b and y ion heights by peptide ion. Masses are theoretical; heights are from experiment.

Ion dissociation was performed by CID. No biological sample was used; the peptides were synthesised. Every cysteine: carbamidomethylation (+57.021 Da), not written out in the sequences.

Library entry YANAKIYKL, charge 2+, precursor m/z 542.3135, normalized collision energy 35
  952.53	12 = b8
  920.56	7 = y8
  849.52	52 = y7
  824.43	60 = b7
  735.48	18 = y6
  664.44	20 = y5
  661.37	28 = b6
  548.28	4 = b5
  536.34	8 = y4
  476.77	100 = b8 2+
  460.78	31 = y8 2+
  425.26	44 = y7 2+
  423.26	17 = y3
  420.19	19 = b4
  368.24	1 = y6 2+
  349.15	17 = b3
  332.72	1 = y5 2+
  331.19	1 = b6 2+
  260.20	17 = y2
  235.11	35 = b2

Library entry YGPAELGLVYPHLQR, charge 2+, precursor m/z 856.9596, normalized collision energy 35
  1549.85	1 = y14
  1538.80	4 = b14
  1492.83	1 = y13
  1410.74	4 = b13
  1395.77	1 = y12
  1324.74	6 = y11
  1297.66	4 = b12
  1195.69	27 = y10
  1160.60	1 = b11
  1082.61	55 = y9
  1063.55	32 = b10
  1025.59	15 = y8
  912.51	47 = y7
  900.48	34 = b9
  813.44	99 = y6
  801.41	17 = b8
  775.43	8 = y14 2+
  769.90	1 = b14 2+
  746.92	27 = y13 2+
  698.39	1 = y12 2+
  688.33	5 = b7
  662.87	2 = y11 2+
  650.37	100 = y5
  649.33	1 = b12 2+
  631.31	12 = b6
  598.35	1 = y10 2+
  553.32	5 = y4
  518.22	7 = b5
  513.30	1 = y8 2+
  416.26	5 = y3
  389.18	2 = b4
  318.14	1 = b3
  303.18	4 = y2

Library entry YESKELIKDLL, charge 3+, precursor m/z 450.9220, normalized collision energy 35
  1106.57	1 = b9
  991.55	1 = b8
  863.45	4 = b7
  843.52	3 = y7
  750.37	6 = b6
  714.48	4 = y6
  637.28	5 = b5
  610.33	74 = b10 2+
  601.39	31 = y5
  594.35	25 = y10 2+
  553.79	10 = b9 2+
  529.83	100 = y9 2+
  508.24	2 = b4
  496.28	2 = b8 2+
  488.31	18 = y4
  486.31	1 = y8 2+
  432.23	14 = b7 2+
  422.26	4 = y7 2+
  380.15	1 = b3
  375.69	11 = b6 2+
  360.21	1 = y3
  357.74	3 = y6 2+
  319.15	2 = b5 2+
  301.20	3 = y5 2+
  293.11	26 = b2
  254.62	1 = b4 2+
  245.19	3 = y2
  132.10	6 = y1